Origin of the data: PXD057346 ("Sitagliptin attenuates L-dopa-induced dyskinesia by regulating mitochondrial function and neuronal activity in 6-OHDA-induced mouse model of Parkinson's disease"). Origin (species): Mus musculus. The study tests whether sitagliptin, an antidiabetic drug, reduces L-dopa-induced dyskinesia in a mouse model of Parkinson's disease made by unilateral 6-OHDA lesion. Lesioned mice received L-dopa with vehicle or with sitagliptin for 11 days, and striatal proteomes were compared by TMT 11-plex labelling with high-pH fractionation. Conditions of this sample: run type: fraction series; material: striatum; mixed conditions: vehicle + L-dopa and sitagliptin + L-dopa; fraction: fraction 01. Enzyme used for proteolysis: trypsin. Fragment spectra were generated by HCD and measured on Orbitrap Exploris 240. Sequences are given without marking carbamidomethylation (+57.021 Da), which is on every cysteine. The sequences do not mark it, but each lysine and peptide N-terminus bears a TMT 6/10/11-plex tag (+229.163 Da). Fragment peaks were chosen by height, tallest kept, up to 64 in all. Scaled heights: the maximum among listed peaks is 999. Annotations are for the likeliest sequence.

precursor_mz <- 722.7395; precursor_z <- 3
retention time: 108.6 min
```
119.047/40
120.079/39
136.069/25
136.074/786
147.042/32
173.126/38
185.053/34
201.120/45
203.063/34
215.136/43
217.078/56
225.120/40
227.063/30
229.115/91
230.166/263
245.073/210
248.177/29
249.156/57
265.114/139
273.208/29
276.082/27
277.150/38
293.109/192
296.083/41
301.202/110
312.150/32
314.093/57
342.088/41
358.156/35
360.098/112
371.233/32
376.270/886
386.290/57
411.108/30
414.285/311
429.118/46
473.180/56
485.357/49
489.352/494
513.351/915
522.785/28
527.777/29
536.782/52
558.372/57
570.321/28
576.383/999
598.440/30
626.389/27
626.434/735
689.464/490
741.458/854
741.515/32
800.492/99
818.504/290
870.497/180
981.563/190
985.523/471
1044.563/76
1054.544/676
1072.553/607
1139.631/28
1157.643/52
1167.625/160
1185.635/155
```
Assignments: 376.27 is y1 +K | 489.35 is y2 +L | 576.38 is y3 +S | 689.46 is y4 +L | 818.50 is y5 +E | 981.56 is y6 +Y | 301.20 is b1 +A | 414.29 is b2 +L | 513.35 is b3 +V | 626.43 is b4 +I | 741.46 is b5 +D | 870.50 is b6 +E | 985.52 is b7 +D | 1072.55 is b8 +S | 1185.64 is b9 +L | 558.37 is y3-18 | 800.49 is y5-18 | 1054.54 is b8-18 | 1167.63 is b9-18 | 273.21 is a1 | 386.29 is a2 | 485.36 is a3 | 598.44 is a4 | 1044.56 is a8 | 1157.64 is a9 | 173.13 is int. SL-28 | 185.05 is int. DS-18 | 201.12 is int. SL | 203.06 is int. DS | 217.08 is int. DE-28 | 227.06 is int. DE-18 | 229.12 is int. ID | 245.07 is int. DE | 249.16 is int. LY-28 | 265.11 is int. YE-28 | 277.15 is int. LY | 293.11 is int. YE | 342.09 is int. DED-18 | 358.16 is int. IDE | 360.10 is int. DED | 473.18 is int. IDED | 136.07 is immonium Y | 230.17 is tag ion
Match: ALVIDEDSLYELSLK - 0.99
Chemical formula: C93[13C]8H166N18[15N]2O31
Theoretical neutral mass: 2165.2237 Da
Mass error: -12.5 ppm
Matched intensity: 94%
Cleavages seen: 14 of 14
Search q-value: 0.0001
Protein: Ras-specific guanine nucleotide-releasing factor 2 (Rasgrf2, P70392)
Protein's organism: Mus musculus
Order not fixed by the main ion series: none